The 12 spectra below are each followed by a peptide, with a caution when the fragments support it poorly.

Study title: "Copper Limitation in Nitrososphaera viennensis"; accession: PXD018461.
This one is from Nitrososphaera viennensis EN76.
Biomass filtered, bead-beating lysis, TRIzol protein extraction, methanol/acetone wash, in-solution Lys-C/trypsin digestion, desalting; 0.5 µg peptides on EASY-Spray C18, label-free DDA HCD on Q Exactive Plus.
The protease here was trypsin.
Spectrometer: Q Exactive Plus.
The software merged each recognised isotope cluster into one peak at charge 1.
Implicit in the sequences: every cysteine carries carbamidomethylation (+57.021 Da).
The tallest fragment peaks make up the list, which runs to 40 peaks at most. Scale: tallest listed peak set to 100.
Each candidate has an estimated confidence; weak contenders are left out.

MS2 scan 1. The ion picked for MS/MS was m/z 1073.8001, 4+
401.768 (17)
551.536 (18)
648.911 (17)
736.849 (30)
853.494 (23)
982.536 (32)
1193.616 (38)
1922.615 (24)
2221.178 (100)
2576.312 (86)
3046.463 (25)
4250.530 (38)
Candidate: ARDAILNVENFNDMIQQVSQTTLRNNIGASQFQDILSK (60%)
Peak labels:
736.849 b13++
853.494 b8
982.536 b9
1193.616 y11
2221.178 y20
2576.312 y23

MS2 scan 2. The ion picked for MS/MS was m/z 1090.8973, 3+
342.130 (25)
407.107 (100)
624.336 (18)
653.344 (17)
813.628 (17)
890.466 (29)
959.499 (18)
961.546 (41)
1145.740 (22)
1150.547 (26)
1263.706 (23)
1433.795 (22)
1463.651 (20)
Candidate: CMDPEIPVNVVDLGLIYGVNIADGKNVDIK (60%)
Peak labels:
342.130 DPE internal
407.107 b3
624.336 PVNVVD internal
959.499 y9

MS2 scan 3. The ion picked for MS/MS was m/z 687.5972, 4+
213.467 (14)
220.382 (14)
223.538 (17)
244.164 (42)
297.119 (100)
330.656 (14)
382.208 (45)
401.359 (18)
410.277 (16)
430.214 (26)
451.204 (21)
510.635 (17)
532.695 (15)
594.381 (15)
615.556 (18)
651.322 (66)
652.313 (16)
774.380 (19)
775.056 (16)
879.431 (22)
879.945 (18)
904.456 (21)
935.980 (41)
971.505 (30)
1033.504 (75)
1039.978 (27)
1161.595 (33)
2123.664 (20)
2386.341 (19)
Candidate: QANIGNAHAITVCVHKEFGVQDNPK (90%)
Peak labels:
244.164 y2
297.119 b3-NH3
430.214 b9-H2O++
651.322 b7-H2O
652.313 b7-NH3
774.380 y21+++
879.431 y15++
904.456 y8
935.980 y16++
971.505 y17++
1033.504 y9
1161.595 y10

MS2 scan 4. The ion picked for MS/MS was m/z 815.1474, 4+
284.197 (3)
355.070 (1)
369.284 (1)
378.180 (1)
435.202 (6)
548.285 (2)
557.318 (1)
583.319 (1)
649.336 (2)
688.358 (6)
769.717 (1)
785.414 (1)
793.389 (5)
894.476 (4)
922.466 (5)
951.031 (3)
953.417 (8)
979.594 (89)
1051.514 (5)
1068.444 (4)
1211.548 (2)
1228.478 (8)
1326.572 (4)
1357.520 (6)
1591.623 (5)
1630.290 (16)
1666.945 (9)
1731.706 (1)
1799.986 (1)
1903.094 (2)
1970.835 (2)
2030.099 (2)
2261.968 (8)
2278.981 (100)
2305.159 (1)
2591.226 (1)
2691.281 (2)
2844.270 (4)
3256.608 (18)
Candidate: LGLIPLRTDPGRFVMPHECDCGSTLGCAK (90%)
Peak labels:
284.197 b3
378.180 y3
435.202 y4
548.285 y5
557.318 PGRFV internal
583.319 PLRTD internal
649.336 y6
688.358 PGRFVM internal
793.389 y8
951.031 b17++
953.417 y9
979.594 b9
1068.444 y10
1228.478 y11
1357.520 y12
1591.623 y14
1666.945 b15
2030.099 b18
2261.968 y20-NH3
2278.981 y20
2305.159 b20
2591.226 b23-H2O
2844.270 y25-NH3

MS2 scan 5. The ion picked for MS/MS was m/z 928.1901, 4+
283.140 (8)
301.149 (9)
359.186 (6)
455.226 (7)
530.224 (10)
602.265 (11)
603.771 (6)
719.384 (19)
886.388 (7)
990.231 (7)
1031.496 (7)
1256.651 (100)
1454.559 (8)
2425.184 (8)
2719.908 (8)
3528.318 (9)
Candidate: AGATATM[Oxidation]PVM[Oxidation]DAFWGDRMGQLVDPFGHVWSVATR (25%) or AGATATM[Oxidation]PVMDAFWGDRM[Oxidation]GQLVDPFGHVWSVATR (25%) or AGATATMPVM[Oxidation]DAFWGDRM[Oxidation]GQLVDPFGHVWSVATR (5%)
Localization is not certain.
Peak labels for the leading candidate:
283.140 b4-H2O
301.149 b4
455.226 b6-H2O
530.224 PVM[Oxidation]DA internal
602.265 b7-H2O
719.384 y6
1256.651 y11

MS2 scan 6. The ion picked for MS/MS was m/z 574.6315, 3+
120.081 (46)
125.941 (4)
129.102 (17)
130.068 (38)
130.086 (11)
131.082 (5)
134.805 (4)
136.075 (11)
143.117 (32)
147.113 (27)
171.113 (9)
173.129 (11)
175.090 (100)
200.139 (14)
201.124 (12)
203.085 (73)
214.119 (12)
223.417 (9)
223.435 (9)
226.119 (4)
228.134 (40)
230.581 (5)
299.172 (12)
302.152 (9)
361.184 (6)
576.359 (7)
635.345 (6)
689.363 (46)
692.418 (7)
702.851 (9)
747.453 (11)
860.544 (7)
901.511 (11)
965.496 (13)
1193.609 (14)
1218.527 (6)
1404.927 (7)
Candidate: MAVQVDISDKDM[Oxidation]LLK (90%)
Peak labels:
129.102 y1-H2O
130.086 y1-NH3
147.113 y1
175.090 a2
203.085 b2
299.172 AVQ internal
302.152 b3
635.345 y5
965.496 y8
1193.609 y10

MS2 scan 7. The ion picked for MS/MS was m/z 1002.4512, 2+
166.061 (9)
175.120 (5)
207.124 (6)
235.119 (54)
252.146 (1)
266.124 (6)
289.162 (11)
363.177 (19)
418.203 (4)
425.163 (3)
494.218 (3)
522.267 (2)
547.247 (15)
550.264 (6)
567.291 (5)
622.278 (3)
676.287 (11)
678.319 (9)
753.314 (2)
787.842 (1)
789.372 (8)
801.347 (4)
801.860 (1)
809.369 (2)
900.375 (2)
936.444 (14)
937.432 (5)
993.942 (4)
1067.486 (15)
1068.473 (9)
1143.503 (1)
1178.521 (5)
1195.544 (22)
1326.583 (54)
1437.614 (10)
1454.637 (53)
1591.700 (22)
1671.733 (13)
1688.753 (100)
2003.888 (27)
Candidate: ISDPHQMQMFLEEENR (99%)
Peak labels:
175.120 y1
207.124 PH-CO internal
235.119 PH internal
266.124 HQ internal
289.162 y2
363.177 PHQ internal
418.203 y3
494.218 PHQM internal
522.267 a5
547.247 y4
550.264 b5
622.278 PHQMQ internal
676.287 y5
678.319 b6
753.314 PHQMQM internal
787.842 y12-NH3++
789.372 y6
809.369 b7
936.444 y7
937.432 b8
993.942 p-NH3++
1067.486 y8
1068.473 b9
1178.521 y9-NH3
1195.544 y9
1326.583 y10
1437.614 y11-NH3
1454.637 y11
1591.700 y12
1671.733 y13-NH3
1688.753 y13
2003.888 p

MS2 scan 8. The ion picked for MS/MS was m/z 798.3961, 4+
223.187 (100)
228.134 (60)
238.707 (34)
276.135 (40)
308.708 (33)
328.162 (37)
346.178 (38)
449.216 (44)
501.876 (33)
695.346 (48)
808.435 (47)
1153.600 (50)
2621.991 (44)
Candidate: LNVDDNQGVAMRYDVYAIPTFIVFMNGK (60%)
Peak labels:
228.134 b2
449.216 y4
695.346 y6
808.435 y7
1153.600 y10

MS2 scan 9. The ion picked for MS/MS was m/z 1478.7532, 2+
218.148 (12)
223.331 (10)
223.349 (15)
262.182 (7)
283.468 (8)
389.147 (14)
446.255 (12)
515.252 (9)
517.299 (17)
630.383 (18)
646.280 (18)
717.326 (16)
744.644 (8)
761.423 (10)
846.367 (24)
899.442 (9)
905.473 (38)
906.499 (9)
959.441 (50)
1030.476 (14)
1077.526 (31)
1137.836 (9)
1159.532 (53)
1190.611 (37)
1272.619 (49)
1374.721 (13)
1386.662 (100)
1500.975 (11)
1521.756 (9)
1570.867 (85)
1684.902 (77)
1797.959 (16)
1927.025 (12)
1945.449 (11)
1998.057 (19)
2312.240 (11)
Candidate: MAGEKEAELAEINPVAILGDGSMLALDAK (99%)
Peak labels:
218.148 y2
389.147 b4
446.255 y4
517.299 y5
630.383 y6
646.280 b6
717.326 b7
761.423 y7
846.367 b8
905.473 y9
959.441 b9
1030.476 b10
1077.526 y11
1159.532 b11
1190.611 y12
1272.619 b12
1374.721 y14
1386.662 b13
1570.867 y16
1684.902 y17
1797.959 y18
1927.025 y19
1998.057 y20

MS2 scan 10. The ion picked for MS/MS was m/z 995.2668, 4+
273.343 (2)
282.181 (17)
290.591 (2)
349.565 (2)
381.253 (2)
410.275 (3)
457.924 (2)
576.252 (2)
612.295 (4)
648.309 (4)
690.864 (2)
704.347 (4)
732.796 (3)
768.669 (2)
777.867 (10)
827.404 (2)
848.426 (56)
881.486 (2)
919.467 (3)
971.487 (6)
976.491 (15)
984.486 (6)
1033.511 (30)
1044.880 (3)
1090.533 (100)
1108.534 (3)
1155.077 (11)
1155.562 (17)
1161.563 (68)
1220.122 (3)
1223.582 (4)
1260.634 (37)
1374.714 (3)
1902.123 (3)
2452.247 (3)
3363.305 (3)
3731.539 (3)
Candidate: VVDEADRSVHDALM[Oxidation]VAKDVLEKPAIVAGGGAPEAYAAAR (90%)
Peak labels:
282.181 PAI internal
381.253 PAIV internal
410.275 KPAI internal
612.295 b11++
704.347 b13++
777.867 b14++
827.404 b15++
848.426 y8
919.467 y9
971.487 b9
976.491 y10
984.486 b18++
1033.511 y11
1090.533 y12
1108.534 b10
1155.077 b21++
1161.563 y13
1223.582 b11
1260.634 y14

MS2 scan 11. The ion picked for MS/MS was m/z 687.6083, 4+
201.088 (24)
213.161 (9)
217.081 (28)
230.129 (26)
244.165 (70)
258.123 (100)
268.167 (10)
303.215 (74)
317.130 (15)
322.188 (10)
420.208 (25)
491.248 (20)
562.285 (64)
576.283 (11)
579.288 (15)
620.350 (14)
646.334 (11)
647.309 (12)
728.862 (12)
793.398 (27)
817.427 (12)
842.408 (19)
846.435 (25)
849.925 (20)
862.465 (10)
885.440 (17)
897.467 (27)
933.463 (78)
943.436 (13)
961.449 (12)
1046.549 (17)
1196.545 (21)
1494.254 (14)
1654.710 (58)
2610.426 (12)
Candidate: QIHSIDFHAAIGPSQVLSGNIAAGESK (60%)
Peak labels:
268.167 IGP internal
420.208 y4
491.248 y5
562.285 y6
793.398 b15-NH3++
846.435 y9
933.463 y10
961.449 b8-NH3
1046.549 y11

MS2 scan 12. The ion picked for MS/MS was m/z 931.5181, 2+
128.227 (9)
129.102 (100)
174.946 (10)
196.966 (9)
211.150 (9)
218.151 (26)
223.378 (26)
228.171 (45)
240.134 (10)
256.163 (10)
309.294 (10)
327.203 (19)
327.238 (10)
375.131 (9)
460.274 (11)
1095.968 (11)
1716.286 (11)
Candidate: VKVAGFDQHHGLLLEKA (90%)
Peak labels:
218.151 y2
228.171 b2
327.238 b3
460.274 y4